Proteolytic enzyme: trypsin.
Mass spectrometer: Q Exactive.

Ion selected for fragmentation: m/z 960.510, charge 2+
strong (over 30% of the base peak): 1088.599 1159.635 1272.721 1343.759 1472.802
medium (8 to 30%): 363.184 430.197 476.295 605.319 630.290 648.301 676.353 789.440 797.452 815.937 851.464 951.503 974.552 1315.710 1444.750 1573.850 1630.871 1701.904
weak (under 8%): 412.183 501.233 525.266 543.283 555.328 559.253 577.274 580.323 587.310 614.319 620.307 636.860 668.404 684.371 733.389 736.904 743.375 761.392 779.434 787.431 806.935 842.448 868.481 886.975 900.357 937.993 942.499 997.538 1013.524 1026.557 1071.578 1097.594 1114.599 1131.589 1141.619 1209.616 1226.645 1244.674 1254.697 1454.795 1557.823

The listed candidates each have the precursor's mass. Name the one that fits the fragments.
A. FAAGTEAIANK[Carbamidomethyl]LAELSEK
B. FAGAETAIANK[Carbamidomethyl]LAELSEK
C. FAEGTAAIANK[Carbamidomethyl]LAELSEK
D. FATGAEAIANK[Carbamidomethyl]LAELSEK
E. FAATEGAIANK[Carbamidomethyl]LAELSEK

The answer is A.

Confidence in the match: 90%
Peak annotations:
- 363.184: y3
- 559.253: b6-H2O
- 580.323: y10++
- 587.310: y5-H2O
- 605.319: y5
- 614.319: b12-NH3++
- 620.307: a7
- 630.290: b7-H2O
- 636.860: y11++
- 648.301: b7
- 676.353: y6
- 733.389: a8
- 736.904: y13++
- 743.375: b8-H2O
- 761.392: b8
- 787.431: y14++
- 789.440: y7
- 806.935: y15-H2O++
- 815.937: y15++
- 842.448: y16-H2O++
- 851.464: y16++
- 886.975: y17++
- 951.503: prec-H2O++
- 974.552: y8
- 1071.578: y9-NH3
- 1088.599: y9
- 1131.589: b11
- 1141.619: y10-H2O
- 1159.635: y10
- 1226.645: b12-H2O
- 1244.674: b12
- 1254.697: y11-H2O
- 1272.721: y11
- 1315.710: b13
- 1343.759: y12
- 1444.750: b14
- 1454.795: y13-H2O
- 1472.802: y13
- 1557.823: b15
- 1573.850: y14
- 1630.871: y15
- 1701.904: y16